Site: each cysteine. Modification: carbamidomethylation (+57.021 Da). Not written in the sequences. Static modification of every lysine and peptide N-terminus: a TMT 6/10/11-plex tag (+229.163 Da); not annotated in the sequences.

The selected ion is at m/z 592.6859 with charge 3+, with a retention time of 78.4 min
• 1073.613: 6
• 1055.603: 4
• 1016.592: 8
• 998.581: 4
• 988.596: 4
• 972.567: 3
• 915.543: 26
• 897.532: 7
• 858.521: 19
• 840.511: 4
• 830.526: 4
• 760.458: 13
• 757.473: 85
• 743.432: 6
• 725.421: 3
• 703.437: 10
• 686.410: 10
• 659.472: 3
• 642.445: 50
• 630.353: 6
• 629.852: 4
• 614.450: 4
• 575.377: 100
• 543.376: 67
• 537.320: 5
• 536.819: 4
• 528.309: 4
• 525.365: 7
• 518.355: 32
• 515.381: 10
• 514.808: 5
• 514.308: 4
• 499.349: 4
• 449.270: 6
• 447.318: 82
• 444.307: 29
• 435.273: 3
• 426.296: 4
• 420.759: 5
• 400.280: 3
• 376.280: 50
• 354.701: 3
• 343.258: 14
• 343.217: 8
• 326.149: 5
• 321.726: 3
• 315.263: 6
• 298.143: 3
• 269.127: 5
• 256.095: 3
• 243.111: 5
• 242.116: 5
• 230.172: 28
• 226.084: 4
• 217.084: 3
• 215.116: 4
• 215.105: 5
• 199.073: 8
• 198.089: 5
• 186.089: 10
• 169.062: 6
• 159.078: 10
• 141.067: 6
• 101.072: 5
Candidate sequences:
* LTVVDTGTGQGAAK | 99%
Precursor mass error: +9.2 ppm; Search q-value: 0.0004; Organism: Desulfitobacterium hafniense
Ion assignments:
• 1073.613: 6 b9
• 1055.603: 4 b9-H2O
• 1016.592: 8 b8
• 998.581: 4 b8-H2O
• 988.596: 4 a8
• 972.567: 3 ?
• 915.543: 26 b7
• 897.532: 7 b7-H2O
• 858.521: 19 b6
• 840.511: 4 b6-H2O
• 830.526: 4 a6
• 760.458: 13 y6
• 757.473: 85 b5
• 743.432: 6 y6-NH3
• 725.421: 3 ?
• 703.437: 10 y5
• 686.410: 10 y5-NH3
• 659.472: 3 ?
• 642.445: 50 b4
• 630.353: 6 ?
• 629.852: 4 ?
• 614.450: 4 a4
• 575.377: 100 y4
• 543.376: 67 b3
• 537.320: 5 ?
• 536.819: 4 ?
• 528.309: 4 ?
• 525.365: 7 b3-H2O
• 518.355: 32 y3
• 515.381: 10 a3
• 514.808: 5 ?
• 514.308: 4 ?
• 499.349: 4 ?
• 449.270: 6 ?
• 447.318: 82 y2
• 444.307: 29 b2
• 435.273: 3 ?
• 426.296: 4 b2-H2O
• 420.759: 5 ?
• 400.280: 3 ?
• 376.280: 50 y1
• 354.701: 3 ?
• 343.258: 14 b1
• 343.217: 8 ?
• 326.149: 5 ?
• 321.726: 3 ?
• 315.263: 6 a1
• 298.143: 3 ?
• 269.127: 5 ?
• 256.095: 3 ?
• 243.111: 5 int GQG
• 242.116: 5 ?
• 230.172: 28 intact tag
• 226.084: 4 ?
• 217.084: 3 int DT
• 215.116: 4 ?
• 215.105: 5 int VD
• 199.073: 8 int DT-H2O
• 198.089: 5 ?
• 186.089: 10 int GQ
• 169.062: 6 ?
• 159.078: 10 int TG
• 141.067: 6 int TG-H2O
• 101.072: 5 Imm-Q

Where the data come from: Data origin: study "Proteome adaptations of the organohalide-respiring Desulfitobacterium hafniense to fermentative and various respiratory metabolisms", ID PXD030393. Material from Desulfitobacterium hafniense DCB-2 was analysed. Conditions of this sample: strain: DCB-2; material: cells; extract: OFF-Gel peptide fraction; fraction: 04. The enzyme used for digestion was trypsin. Acquisition: HCD on Orbitrap Fusion Lumos.